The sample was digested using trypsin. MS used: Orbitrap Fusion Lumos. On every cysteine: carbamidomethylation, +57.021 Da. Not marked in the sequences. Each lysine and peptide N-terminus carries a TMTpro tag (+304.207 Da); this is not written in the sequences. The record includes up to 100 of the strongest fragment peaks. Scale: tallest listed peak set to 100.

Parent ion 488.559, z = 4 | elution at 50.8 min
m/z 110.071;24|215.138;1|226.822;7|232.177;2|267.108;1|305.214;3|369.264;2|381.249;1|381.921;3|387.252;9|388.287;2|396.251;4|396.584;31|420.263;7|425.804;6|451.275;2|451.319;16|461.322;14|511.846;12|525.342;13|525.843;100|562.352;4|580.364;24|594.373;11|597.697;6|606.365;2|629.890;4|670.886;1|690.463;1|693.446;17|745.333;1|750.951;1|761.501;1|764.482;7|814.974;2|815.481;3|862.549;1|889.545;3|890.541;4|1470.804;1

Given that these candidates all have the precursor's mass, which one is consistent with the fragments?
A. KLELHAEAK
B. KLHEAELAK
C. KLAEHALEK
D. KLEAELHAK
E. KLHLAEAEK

KLAEHALEK, listed as C.

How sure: 99%
Peak labels: b4++ 525.843 | b5+++ 396.584 | imm. H 110.071 | y2 580.364 | y3 693.446 | y1 451.319 | b3++ 461.322 | b5++ 594.373 | b6+++ 420.263 | y4 764.482 | b2++ 425.804 | b6++ 629.890 | y2-H2O 562.352 | cleaved tag 305.214 | b1++ 369.264 | y5++ 451.275 | b8++ 750.951 | int(EH) 267.108